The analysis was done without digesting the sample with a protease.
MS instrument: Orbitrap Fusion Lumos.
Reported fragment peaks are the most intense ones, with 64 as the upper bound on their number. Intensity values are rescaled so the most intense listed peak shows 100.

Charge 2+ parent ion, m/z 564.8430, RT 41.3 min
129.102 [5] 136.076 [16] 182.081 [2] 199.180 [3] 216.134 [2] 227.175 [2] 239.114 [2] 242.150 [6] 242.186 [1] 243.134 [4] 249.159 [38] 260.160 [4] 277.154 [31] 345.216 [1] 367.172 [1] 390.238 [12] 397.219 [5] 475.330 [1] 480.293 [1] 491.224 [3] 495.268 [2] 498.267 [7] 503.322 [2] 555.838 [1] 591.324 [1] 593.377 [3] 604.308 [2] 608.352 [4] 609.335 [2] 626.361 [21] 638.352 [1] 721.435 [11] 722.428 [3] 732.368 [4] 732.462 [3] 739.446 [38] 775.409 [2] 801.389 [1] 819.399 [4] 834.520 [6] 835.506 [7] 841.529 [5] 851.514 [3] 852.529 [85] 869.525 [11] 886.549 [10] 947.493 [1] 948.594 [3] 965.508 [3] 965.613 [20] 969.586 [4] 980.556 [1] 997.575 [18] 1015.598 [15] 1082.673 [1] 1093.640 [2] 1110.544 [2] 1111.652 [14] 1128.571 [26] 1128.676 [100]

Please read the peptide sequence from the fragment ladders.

The precursor is at m/z 564.8430, its charge is 2+, and its neutral mass is 1127.671 Da.

y series, C-terminal residue first, counted from water plus a proton (19.018):
y2 260.160: +241.142 = possibly L/I + Q
y3 397.219: +137.059 = H
y4 498.267: +101.048 = T
y5 626.361: +128.094 = K
y6 739.446: +113.085 = L/I
y7 852.529: +113.083 = L/I
y8 965.613: +113.084 = L/I
Mass difference, last y ion to MH+: 163.07 = Y

The b series goes from the N-terminus, and its starting value is a proton (1.007):
b2 277.154: +276.147 = possibly L/I + Y
b3 390.238: +113.084 = L/I
b4 503.322: +113.084 = L/I
b6 732.462: +229.140 = possibly K + T
b7 869.525: +137.063 = H
b8 997.575: +128.050 = Q
Step from the final b ion to the whole peptide (MH+ - H2O): 113.09 = L/I

Matched to YLLLKTHQL, 1127.670 Da calc. Note that the steps do not separate L from I.

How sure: very strong, 99%
Peak annotations:
* 136.08 = imm. Y
* 199.18 = int LL-CO
* 227.18 = int LL
* 239.11 = int TH
* 242.15 = y2-H2O
* 242.19 = int LK
* 243.13 = y2-NH3
* 249.16 = a2
* 260.16 = y2
* 277.15 = b2
* 367.17 = int THQ
* 390.24 = b3
* 397.22 = y3
* 475.33 = a4
* 480.29 = int LKTH
* 495.27 = int KTHQ
* 498.27 = y4
* 503.32 = b4
* 555.84 = precursor-H2O^2+
* 608.35 = y5-H2O
* 609.34 = y5-NH3
* 626.36 = y5
* 721.44 = y6-H2O
* 732.46 = b6
* 739.45 = y6
* 834.52 = y7-H2O
* 835.51 = y7-NH3
* 841.53 = a7
* 851.51 = b7-H2O
* 852.53 = y7
* 869.53 = b7
* 948.59 = y8-NH3
* 965.61 = y8
* 969.59 = a8
* 980.56 = b8-NH3
* 997.58 = b8
* 1128.68 = precursor